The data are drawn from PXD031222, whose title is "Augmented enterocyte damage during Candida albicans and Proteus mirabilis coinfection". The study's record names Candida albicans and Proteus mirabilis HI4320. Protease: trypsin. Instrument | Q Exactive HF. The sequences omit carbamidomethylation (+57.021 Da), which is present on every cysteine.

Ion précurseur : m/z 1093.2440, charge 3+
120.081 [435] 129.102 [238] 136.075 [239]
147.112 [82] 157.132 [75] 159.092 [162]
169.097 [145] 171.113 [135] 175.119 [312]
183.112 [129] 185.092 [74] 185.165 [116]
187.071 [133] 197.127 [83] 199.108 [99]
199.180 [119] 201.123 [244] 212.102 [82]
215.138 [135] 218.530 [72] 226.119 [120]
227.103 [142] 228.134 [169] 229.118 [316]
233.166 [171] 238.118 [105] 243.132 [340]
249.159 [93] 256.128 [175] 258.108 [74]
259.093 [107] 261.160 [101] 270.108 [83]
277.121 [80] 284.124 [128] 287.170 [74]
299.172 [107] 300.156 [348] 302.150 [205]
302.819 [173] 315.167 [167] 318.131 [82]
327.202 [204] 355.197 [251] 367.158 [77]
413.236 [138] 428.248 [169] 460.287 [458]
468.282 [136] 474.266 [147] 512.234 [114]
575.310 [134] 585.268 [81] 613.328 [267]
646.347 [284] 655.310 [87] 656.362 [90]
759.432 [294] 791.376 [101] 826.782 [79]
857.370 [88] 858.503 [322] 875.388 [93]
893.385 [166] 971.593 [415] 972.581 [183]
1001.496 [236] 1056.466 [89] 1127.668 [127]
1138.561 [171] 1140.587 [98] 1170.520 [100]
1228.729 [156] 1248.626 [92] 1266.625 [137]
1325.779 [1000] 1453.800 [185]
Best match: TSGEEEFIYLSGGILEVQPTGVIVLADTAIR
Conf.: 90%
Other contenders: -
Intensity explained: 45%; From protein: ATP synthase epsilon chain (atpC, B4F0E8); Residues whose order the peaks leave open: T1-I8, L10-Q18, G21-V22, T28-I30
Fragment assignments: {"F immonium": 120.081, "Y immonium": 136.075, "y_1": 175.119, "internal GGI": 228.134, "internal PTG-H2O": 238.118, "internal PTG": 256.128, "internal LAD": 300.156, "y_6-NH3++": 315.167, "internal PTGV": 355.197, "internal GILE": 413.236, "y_4": 460.287, "internal PTGVI": 468.282, "y_5": 575.310, "y_6": 646.347, "y_7": 759.432, "y_8": 858.503, "b_8-H2O": 875.388, "b_8": 893.385, "y_9": 971.593, "b_9": 1056.466, "y_11": 1127.668, "y_12": 1228.729, "y_13": 1325.779}